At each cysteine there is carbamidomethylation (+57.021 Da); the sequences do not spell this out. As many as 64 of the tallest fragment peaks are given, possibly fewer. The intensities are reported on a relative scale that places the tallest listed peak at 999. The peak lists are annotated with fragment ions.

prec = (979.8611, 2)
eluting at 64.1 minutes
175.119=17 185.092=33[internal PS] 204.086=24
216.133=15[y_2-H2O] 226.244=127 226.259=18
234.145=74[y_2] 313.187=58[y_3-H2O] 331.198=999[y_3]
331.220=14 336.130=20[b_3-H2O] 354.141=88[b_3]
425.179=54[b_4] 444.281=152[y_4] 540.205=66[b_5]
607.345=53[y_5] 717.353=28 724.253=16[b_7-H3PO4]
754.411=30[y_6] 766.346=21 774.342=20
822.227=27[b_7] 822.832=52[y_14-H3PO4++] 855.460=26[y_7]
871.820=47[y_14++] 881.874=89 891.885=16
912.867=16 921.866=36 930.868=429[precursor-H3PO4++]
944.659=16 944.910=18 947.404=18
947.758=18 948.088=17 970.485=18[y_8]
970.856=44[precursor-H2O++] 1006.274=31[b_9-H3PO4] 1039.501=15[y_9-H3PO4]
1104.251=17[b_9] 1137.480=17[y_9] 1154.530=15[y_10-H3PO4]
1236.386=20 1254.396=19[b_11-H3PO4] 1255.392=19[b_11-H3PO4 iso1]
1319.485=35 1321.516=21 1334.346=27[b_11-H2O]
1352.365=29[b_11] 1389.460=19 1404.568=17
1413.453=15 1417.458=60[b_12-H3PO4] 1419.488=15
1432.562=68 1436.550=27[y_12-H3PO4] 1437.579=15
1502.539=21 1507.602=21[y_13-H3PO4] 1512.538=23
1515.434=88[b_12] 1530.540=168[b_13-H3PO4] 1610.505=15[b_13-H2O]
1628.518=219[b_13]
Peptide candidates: {"SEHADS(ph)DS(ph)DTFYIPSK": 0.99}
PTMs: phosphorylation on S6 and phosphorylation on S8 | Elemental formula: C77H113N19O37P2 | Precursor error: +2.9 ppm | Share of listed intensity explained: 80% | Backbone bonds with an ion: 12 of 15 | Precursor neutral mass: 1957.708 Da

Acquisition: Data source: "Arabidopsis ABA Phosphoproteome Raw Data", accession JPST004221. Sample: Arabidopsis thaliana. Sample conditions: strain: Col-0; genotype: wild type; material: root; treatment: abscisic acid (ABA); dose: 50 µM; time: 0 min; extract: phosphopeptide enrichment (HAMMOC). Digestion: trypsin. Measured on Q Exactive (HCD).